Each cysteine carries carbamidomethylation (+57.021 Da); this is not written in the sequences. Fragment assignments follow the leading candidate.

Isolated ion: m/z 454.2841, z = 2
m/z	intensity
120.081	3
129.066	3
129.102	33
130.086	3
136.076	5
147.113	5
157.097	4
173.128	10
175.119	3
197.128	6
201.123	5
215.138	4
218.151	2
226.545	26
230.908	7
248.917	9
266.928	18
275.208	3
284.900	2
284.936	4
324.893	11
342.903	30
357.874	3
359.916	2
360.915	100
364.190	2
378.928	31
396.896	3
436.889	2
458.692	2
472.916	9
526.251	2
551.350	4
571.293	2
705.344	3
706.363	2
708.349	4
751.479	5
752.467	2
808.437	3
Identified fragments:
129.102  a2
130.086  y1-NH3
136.076  imm(Y)
147.113  y1
157.097  b2
275.208  y2
551.350  y4
751.479  y6
Interpretation: GVSIYLKK 0.95
Modifications: none; Theoretical neutral mass: 906.5539 Da; Matched intensity: 17%; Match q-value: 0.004; Measured neutral mass: 906.554 Da

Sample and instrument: The sample analysed here came from Fomitopsis pinicola. The peptides result from digestion with trypsin. Which instrument? Orbitrap Exploris 480.